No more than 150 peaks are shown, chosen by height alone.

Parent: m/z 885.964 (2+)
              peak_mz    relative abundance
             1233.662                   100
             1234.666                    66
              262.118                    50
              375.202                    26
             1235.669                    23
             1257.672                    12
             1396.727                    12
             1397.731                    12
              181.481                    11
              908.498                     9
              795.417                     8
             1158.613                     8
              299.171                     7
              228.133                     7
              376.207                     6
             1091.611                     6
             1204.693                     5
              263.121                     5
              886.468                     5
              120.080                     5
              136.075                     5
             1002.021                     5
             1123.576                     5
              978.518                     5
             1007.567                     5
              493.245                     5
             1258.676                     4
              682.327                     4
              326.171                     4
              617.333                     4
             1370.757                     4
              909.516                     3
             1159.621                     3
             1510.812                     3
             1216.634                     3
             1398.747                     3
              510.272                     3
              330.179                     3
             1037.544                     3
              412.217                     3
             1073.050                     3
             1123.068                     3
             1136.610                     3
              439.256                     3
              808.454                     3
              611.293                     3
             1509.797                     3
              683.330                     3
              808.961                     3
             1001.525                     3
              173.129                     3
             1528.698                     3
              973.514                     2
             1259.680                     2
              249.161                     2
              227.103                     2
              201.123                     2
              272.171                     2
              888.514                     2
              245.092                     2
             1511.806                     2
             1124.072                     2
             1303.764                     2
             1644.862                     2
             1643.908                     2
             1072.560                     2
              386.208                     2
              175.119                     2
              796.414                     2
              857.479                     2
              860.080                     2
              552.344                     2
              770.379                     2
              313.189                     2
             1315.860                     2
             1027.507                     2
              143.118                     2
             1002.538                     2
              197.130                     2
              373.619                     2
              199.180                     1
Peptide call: FNLYPEVILASWYR (0.99)
Mods: none
Chemical formula: C87H123N19O21
Monoisotopic mass: 1769.9141 Da
Intensity explained: 68%
Protein match: Protein C-mannosyl-transferase DPY19L1 (DPY19L1, Q2PZI1)
Residues: 105-118
Species: Homo sapiens
Measured neutral mass: 1769.913 Da
Order not shown by the fragments: F1-N2, S11-Y13
Annotation: imm(F) = 120.080; imm(Y) = 136.075; y1 = 175.119; internal PE = 227.103; b2-NH3 = 245.092; b2 = 262.118; b2 iso1 = 263.121; internal PEV = 326.171; b3 = 375.202; b3 iso1 = 376.207; internal PEVI = 439.256; y4 = 611.293; y10 2+ = 617.333; y5 = 682.327; y5 iso1 = 683.330; y6 = 795.417; y6 iso1 = 796.414; y7 = 908.498; y8 = 1007.567; y9 = 1136.610; y10-NH3 = 1216.634; y10 = 1233.662; y10 iso1 = 1234.666; y10 iso2 = 1235.669; y11 = 1396.727; y11 iso1 = 1397.731; y12 = 1509.797; y12 iso1 = 1510.812; y12 iso2 = 1511.806
Probably co-isolated: INALTAASEAAC(+57.02)LIVSVDETIKNPR, charge 3, m/z 886.14; its peaks: b2 = 228.133; y2 = 272.171; b3 = 299.171; y7 = 857.479; y10 = 1158.613; y11 = 1257.672; y12 = 1370.757

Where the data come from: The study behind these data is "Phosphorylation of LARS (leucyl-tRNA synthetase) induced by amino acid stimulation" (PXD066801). Taxonomy: Homo sapiens. Sample details: strain: HEK293T; material: cells; genotype: overexpression of FLAG-tagged LARS; extract: anti-FLAG affinity purification, in-gel digest of LARS band. Protein cleavage by trypsin. Mass spectrometer: Orbitrap Eclipse.